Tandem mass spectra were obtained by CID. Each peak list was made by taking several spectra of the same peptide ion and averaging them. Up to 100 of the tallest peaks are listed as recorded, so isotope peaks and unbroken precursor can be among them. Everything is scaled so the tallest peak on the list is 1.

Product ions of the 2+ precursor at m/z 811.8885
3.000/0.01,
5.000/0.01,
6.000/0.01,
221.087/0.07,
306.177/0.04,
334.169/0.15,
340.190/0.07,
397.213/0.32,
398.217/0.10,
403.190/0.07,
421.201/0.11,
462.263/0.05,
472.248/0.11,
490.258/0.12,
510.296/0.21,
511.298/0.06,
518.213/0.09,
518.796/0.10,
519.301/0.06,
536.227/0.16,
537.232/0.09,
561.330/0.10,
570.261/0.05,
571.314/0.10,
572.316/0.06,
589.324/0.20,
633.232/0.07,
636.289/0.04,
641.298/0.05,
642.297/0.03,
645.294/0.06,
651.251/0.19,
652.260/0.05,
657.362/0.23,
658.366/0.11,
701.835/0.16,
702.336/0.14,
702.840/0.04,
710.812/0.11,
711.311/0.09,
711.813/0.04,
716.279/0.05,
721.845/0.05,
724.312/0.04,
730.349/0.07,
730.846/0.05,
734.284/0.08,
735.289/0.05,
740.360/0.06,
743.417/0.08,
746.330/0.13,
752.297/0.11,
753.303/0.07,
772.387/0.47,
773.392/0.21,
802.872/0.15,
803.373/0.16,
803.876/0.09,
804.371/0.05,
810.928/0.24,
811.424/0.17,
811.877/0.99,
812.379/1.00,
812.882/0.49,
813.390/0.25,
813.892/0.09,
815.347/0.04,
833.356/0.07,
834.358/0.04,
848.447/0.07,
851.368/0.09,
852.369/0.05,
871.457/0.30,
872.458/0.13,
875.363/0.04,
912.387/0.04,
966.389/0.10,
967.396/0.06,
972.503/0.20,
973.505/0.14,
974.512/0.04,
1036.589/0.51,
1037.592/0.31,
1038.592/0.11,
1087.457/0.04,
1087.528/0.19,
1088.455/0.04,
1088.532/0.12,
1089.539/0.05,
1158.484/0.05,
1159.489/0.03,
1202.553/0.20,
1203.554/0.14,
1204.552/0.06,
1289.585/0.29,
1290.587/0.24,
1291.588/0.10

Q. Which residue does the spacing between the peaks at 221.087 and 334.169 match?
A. The difference is 113.082, which corresponds to leucine or isoleucine (L/I), residue mass 113.084.

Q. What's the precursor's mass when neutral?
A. From (m/z − 1.00728) × 2 we get 1621.762 Da.

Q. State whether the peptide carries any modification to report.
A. None.

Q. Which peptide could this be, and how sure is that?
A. YGLSDDTVDFIGHAL
ID confidence: near certain, 99%

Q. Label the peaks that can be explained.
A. 340.19: y3, 397.21: y4, 510.30: y5, 657.36: y6, 772.39: y7, 871.46: y8, 972.50: y9, 1087.53: y10, 1202.55: y11, 1289.59: y12, 645.29: y12 2+, 701.84: y13 2+, 730.35: y14 2+, 221.09: b2, 334.17: b3, 421.20: b4, 536.23: b5, 651.25: b6, 752.30: b7, 851.37: b8, 966.39: b9, 710.81: b13 2+, 746.33: b14 2+, 636.29: y12-H2O 2+, 403.19: b4-H2O, 518.21: b5-H2O, 734.28: b7-H2O, 833.36: b8-H2O, 306.18: a3, 724.31: a7, 802.87: p-H2O 2+, 803.37: p-NH3 2+, 811.88: p 2+, 398.22: y4 13C, 511.30: y5 13C, 537.23: b5 13C, 652.26: b6 13C, 658.37: y6 13C, 702.34: y13 2+ 13C, 702.84: y13 2+ 13C2, 711.31: b13 2+ 13C, 711.81: b13 2+ 13C2, 730.85: y14 2+ 13C, 735.29: b7-H2O 13C, 753.30: b7 13C, 773.39: y7 13C, 803.88: p-NH3 2+ 13C, 804.37: p-NH3 2+ 13C2, 812.38: p 2+ 13C, 812.88: p 2+ 13C2, 813.39: p 2+ 13C3, 834.36: b8-H2O 13C, 852.37: b8 13C, 872.46: y8 13C, 967.40: b9 13C, 973.51: y9 13C, 974.51: y9 13C2, 1088.53: y10 13C, 1089.54: y10 13C2, 1203.55: y11 13C, 1204.55: y11 13C2, 1290.59: y12 13C, 1291.59: y12 13C2

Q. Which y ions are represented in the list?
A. y3, y4, y5, y6, y7, y8, y9, y10, y11, y12, y13 and y14.

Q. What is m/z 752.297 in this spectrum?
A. The ion b7 accounts for m/z 752.297: the first 7 residues (YGLSDDT), charge 1+.

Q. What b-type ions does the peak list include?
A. b2, b3, b4, b5, b6, b7, b8, b9, b13 and b14.